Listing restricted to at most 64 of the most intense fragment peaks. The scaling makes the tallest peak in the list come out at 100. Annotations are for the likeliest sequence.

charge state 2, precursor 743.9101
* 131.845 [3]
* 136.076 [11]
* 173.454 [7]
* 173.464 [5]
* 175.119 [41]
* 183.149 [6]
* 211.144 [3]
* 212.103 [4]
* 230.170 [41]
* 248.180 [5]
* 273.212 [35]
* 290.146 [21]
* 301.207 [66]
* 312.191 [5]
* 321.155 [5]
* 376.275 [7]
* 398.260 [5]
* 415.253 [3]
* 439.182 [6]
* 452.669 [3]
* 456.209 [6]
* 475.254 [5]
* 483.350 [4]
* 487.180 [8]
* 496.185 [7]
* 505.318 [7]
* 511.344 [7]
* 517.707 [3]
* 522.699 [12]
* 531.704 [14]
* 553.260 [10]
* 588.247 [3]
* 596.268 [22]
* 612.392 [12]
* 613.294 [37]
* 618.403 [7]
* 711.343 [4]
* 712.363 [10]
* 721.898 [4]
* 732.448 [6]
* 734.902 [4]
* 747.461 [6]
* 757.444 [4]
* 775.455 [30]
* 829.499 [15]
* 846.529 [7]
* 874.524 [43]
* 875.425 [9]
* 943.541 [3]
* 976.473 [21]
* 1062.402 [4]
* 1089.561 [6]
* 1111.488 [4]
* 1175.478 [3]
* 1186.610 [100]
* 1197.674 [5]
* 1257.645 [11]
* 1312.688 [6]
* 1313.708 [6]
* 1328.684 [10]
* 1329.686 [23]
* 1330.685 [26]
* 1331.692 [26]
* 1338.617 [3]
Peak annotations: {"175.119": "y1+ +R", "290.146": "y2+ +D", "613.294": "y5+ +PPE", "712.363": "y6+ +V", "875.425": "y7+ +Y", "976.473": "y8+ +T", "1089.561": "y9+ +I", "1186.610": "y10+ +P", "301.207": "b1+ +[+229.1629]-A", "398.260": "b2+ +P", "511.344": "b3+ +I", "612.392": "b4+ +T", "775.455": "b5+ +Y", "874.524": "b6+ +V", "1197.674": "b9+ +PPE", "1312.688": "b10+ +D", "596.268": "y5-NH3+", "757.444": "b5-H2O+", "273.212": "a1+", "483.350": "a3+", "747.461": "a5+", "846.529": "a6+", "734.902": "parent-H2O++", "183.149": "int PI-CO", "211.144": "int PI", "312.191": "int PIT", "439.182": "int PPED", "475.254": "int PITY", "136.076": "imm. Y", "230.170": "intact tag"}
Candidates:
1. [+229.1629]-APITYVPPEDR | 99%
Elemental formula: C65[13C]4H108N15[15N]O20 | Monoisotopic mass: 1485.8030 Da | Precursor mass error: +1.8 ppm | Bonds covered: 8 of 10 | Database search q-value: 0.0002 | Protein match: Stabilizer of axonemal microtubules 1 (SAXO1, Q8IYX7) | Position in protein: 290-300 | Organism: Homo sapiens | Measured neutral mass: 1485.806 Da | Stretches of unproven order: P7-E9

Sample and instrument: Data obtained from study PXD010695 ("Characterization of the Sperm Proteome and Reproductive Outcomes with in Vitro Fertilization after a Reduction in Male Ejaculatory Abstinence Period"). Taxon: Homo sapiens. Conditions of this sample: material: sperm from semen; clinical group: normal. Protease used: trypsin. MS instrument: Orbitrap Fusion | fragmentation: HCD.